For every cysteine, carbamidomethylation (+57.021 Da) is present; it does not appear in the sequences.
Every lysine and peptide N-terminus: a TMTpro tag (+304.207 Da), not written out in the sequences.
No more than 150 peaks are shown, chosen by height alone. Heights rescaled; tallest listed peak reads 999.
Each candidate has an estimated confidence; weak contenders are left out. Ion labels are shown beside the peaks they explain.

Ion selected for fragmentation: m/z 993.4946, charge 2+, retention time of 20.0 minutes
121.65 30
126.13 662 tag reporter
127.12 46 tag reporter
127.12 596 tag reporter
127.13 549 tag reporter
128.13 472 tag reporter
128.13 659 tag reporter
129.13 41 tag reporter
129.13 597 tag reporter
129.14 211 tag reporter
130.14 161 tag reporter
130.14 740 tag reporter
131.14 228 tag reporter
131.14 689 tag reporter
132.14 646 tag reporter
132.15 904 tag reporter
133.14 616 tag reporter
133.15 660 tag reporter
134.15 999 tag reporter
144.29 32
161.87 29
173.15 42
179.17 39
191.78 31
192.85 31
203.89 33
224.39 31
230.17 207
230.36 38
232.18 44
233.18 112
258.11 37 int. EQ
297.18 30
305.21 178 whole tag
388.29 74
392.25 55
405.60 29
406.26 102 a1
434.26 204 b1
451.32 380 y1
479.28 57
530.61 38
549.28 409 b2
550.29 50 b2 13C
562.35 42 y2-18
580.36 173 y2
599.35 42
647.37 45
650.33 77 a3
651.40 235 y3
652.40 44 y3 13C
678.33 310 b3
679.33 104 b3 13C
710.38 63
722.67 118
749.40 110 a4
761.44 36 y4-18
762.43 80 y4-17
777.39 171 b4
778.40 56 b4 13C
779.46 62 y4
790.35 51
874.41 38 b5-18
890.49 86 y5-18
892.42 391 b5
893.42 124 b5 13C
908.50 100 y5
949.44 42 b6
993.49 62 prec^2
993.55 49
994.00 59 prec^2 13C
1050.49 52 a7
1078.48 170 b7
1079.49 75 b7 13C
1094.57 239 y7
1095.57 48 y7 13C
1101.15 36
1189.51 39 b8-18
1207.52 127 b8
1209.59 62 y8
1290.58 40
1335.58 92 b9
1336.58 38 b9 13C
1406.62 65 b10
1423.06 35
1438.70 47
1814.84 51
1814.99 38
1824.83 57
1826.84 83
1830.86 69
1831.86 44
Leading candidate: EDEVDGEEQAEK (very strong, 99%)
Modified residues: only the fixed ones | Calculated monoisotopic mass: 1984.9722 Da | Share of listed intensity explained: 89% | Source protein: Craniofacial development protein 1 (Cfdp1, Q75UQ2) | Residues: 36-47 | Measured neutral mass: 1984.975 Da | Residues the ladder does not order: none

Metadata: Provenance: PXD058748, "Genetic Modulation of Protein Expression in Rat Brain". The analysed material came from Rattus norvegicus. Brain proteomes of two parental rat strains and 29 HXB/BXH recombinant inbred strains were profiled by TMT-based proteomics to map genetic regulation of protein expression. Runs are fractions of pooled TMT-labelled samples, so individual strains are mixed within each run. Recorded for this sample: material: whole brain. Digestion of the proteins employed trypsin. Note that the data were acquired on Orbitrap Fusion with HCD fragmentation.